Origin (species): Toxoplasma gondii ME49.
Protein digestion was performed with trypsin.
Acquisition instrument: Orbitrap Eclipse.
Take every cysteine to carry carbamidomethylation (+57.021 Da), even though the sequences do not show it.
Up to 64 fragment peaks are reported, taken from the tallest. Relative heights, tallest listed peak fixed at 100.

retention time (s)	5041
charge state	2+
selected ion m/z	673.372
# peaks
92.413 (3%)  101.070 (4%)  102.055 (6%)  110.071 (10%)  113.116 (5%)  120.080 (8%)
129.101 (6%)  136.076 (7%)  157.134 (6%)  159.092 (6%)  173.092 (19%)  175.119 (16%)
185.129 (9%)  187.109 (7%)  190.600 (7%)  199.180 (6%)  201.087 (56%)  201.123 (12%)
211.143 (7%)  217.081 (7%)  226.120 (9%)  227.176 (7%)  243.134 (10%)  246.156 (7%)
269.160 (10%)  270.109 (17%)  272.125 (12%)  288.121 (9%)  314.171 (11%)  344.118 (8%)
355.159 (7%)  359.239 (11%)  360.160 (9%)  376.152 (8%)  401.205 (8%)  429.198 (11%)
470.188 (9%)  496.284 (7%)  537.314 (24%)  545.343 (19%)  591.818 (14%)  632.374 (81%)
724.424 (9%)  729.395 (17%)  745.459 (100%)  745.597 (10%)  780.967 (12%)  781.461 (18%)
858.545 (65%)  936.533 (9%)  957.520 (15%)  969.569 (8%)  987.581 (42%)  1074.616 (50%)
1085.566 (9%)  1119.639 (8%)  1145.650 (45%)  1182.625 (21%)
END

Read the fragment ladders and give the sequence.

Precursor record: m/z 673.372 | charge 2+ | neutral mass 1344.729 Da.

y-ion ladder, read starting at the C-terminus, from H2O plus a proton (19.018):
y1 175.119: +156.101 = R
y2 246.156: +71.037 = A
y3 359.239: +113.083 = L/I
y5 545.343: +186.104 = a gap that fits S + V (order open)
y6 632.374: +87.031 = S
y7 745.459: +113.085 = L/I
y8 858.545: +113.086 = L/I
y9 987.581: +129.036 = E
y10 1074.616: +87.035 = S
y11 1145.650: +71.034 = A
Taking the last y ion from MH+ leaves 200.09 = a gap that fits A + E (order open)

Series: b; read from: N-terminus; start: a proton (1.007):
b2 201.087: +200.080 = a gap that fits A + E (order open)
b3 272.125: +71.038 = A

Sequence with mass gaps: [200.080]ASELLS[186.104]LAR. Mass does not tell L from I, so L stands for either.

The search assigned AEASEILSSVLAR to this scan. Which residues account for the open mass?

AE weighs 200.080, for the gap of 200.080.
SV weighs 186.100, for the gap of 186.104.
Whole peptide: calculated 1344.725 Da, measured 1344.729.

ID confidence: 0.99
Fragment annotation:
175.119 → y1
246.156 → y2
359.239 → y3
545.343 → y5
632.374 → y6
745.459 → y7
858.545 → y8
987.581 → y9
1074.616 → y10
1145.650 → y11
201.087 → b2
272.125 → b3
969.569 → y9-H2O
470.188 → b5-H2O
173.092 → a2
157.134 → internal LA-CO
185.129 → internal LA
187.109 → internal SV
199.180 → internal IL-CO
201.123 → internal LS
217.081 → internal SE
227.176 → internal IL
243.134 → internal EI
270.109 → internal EAS-H2O
288.121 → internal EAS
401.205 → internal ASEI
102.055 → imm E